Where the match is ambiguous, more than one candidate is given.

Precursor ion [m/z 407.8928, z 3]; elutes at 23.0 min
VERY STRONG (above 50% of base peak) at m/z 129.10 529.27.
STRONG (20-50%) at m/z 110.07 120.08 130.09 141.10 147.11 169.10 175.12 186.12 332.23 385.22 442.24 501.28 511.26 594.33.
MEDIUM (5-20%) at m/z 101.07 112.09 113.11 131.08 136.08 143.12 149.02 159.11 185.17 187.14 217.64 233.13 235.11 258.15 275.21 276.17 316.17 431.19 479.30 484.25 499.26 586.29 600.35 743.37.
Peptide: RLDGSVDFK[+57.0215]K
Match probability: 75%
Close rivals: none
Precursor neutral mass: 1220.657 Da
Labelled peaks: 112.09 is imm(R-NH3), 120.08 is imm(F), 129.10 is y1-H2O, 130.09 is y1-NH3, 147.11 is y1, 332.23 is y2, 385.22 is b3, 442.24 is b4, 479.30 is y3, 501.28 is a5, 511.26 is b5-H2O, 529.27 is b5, 594.33 is y4, 743.37 is b7

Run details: The sample derives from Equus caballus. Digestion protease: trypsin. Tandem mass spectra were obtained on Q Exactive.